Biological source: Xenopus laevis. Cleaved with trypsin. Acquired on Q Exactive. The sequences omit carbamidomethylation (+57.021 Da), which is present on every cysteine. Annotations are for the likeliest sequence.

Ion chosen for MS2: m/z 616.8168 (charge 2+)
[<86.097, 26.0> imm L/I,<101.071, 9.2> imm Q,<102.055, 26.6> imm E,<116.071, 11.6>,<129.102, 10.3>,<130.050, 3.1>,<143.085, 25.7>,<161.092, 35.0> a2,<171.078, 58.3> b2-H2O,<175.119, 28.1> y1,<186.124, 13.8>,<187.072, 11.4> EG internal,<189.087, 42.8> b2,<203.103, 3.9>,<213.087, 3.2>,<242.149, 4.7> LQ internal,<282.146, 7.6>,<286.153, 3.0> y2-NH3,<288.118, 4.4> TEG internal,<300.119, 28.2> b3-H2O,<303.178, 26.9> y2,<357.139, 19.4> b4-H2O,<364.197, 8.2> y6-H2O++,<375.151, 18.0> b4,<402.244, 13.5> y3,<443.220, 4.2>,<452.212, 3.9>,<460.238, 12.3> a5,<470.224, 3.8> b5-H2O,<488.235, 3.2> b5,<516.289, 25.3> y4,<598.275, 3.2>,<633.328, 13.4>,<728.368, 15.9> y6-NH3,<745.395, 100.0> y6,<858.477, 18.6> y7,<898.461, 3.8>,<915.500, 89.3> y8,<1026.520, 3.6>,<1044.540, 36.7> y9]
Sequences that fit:
1. STEGLQTNVQR [confident, 99%]
Elemental formula: C49H85N17O20
Theoretical neutral mass: 1231.6157 Da
Intensity explained: 86%
Observed mass: 1231.619 Da
Order not shown by the fragments: S1-T2, Q6-T7